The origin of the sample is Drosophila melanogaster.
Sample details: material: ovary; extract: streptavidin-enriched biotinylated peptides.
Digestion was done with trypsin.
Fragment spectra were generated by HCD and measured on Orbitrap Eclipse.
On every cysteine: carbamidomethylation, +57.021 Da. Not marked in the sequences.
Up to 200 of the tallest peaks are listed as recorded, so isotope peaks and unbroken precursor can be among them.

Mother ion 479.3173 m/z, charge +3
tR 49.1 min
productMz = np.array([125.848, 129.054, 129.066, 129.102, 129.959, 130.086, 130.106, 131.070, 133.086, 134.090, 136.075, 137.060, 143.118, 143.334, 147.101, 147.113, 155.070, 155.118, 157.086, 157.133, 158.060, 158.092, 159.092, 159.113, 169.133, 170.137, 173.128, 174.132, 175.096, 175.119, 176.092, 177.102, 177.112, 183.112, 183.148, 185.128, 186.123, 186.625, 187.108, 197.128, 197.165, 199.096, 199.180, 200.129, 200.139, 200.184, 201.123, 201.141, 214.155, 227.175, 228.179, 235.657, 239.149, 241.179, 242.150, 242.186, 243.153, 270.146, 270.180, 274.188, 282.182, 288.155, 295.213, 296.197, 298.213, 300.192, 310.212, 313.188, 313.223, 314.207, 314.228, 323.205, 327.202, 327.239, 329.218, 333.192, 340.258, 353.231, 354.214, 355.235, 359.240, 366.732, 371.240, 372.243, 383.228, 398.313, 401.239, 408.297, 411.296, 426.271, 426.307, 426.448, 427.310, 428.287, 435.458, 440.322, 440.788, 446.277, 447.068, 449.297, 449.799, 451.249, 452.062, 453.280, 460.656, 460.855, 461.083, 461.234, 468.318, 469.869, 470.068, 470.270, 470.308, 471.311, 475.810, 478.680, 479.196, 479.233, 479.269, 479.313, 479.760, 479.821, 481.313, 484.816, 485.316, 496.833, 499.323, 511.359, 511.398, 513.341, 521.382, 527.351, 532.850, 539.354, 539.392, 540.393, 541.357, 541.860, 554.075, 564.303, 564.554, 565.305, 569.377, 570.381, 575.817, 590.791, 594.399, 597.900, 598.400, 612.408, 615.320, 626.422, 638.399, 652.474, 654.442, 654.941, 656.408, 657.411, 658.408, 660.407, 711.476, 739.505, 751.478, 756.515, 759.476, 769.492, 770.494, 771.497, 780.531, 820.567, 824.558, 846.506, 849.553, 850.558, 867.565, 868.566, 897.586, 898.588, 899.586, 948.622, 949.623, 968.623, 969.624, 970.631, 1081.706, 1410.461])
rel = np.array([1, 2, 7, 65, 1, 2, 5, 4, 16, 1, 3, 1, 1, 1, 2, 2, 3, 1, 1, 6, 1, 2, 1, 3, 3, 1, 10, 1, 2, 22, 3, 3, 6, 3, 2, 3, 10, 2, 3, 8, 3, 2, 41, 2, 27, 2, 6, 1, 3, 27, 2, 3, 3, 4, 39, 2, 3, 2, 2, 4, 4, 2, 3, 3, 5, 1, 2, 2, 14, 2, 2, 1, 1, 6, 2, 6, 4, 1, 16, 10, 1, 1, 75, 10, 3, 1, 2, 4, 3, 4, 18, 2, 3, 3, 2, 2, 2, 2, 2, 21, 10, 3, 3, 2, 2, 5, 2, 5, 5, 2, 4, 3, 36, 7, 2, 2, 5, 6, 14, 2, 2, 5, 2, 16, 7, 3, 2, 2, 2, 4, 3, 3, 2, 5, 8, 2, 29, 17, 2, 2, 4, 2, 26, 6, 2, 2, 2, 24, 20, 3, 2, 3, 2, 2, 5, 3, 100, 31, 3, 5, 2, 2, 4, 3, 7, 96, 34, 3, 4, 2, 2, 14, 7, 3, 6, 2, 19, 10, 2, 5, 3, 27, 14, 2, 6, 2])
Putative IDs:
* GAIILAKLSVVPVR [almost certain]
Chemical formula: C67H122N18O16
Bonds covered: 12 of 13
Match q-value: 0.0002
Protein: Small ribosomal subunit protein uS5 (RpS2, P31009)
Protein positions: 136-149
Taxon: Drosophila melanogaster
Precursor neutral mass: 1434.930 Da
Order not fixed by the main ion series: G1-A2
Peak annotations:
mz,ion
656.41,y6
769.49,y7
371.24,y3
199.18,internal II-CO
242.15,b3
470.31,y4
770.49,y7+i
657.41,y6+i
541.36,y10^2
200.14,internal AK
227.18,internal II
968.62,y9
569.38,y5
597.90,y11^2
175.12,y1
449.30,y8^2
598.40,y11^2+i
897.59,y8
426.31,internal ILAK
541.86,y10^2+i
354.21,y3-NH3
484.82,y9^2
313.22,internal LAK
969.62,y9+i
355.24,b4
449.80,y8^2+i
173.13,internal LS-CO
372.24,y3+i
186.12,y3^2
898.59,y8+i
197.13,internal VP
129.07,b2
485.32,y9^2+i
849.55,b9-H2O
471.31,y4+i
327.24,a4
867.57,b9
570.38,y5+i
157.13,internal AI-CO
1081.71,y10
201.12,internal LS
298.21,internal AII
948.62,b10-H2O
539.35,b6
468.32,b5
654.44,y12^2
780.53,b8
340.26,internal IIL
282.18,internal LSV-H2O
274.19,y2
751.48,y7-H2O
243.15,b3+i
185.13,internal AI
235.66,y4^2
383.23,internal SVVP
214.16,a3
169.13,internal VP-CO
428.29,internal KLSV
949.62,b10-H2O+i
296.20,internal VVP
654.94,y12^2+i
411.30,internal AIIL
183.11,internal LS-H2O
187.11,internal SV
850.56,b9-H2O+i
771.50,y7+2i
159.11,internal SV-CO
427.31,internal ILAK+i
658.41,y6+2i
868.57,b9+i
242.19,internal KL
479.31,prec^3
453.28,y4-NH3
532.85,y10-NH3^2
638.40,y6-H2O
440.79,y8-NH3^2
970.63,y9+2i
440.32,a5
475.81,y9-H2O^2
511.36,a6
899.59,y8+2i
314.23,internal LAK+i
228.18,internal II+i
329.22,internal KLS
200.18,internal II-CO+i
186.63,y3^2+i
158.09,y1-NH3
300.19,internal LSV
201.14,internal AK+i
353.23,y3-H2O
174.13,internal LS-CO+i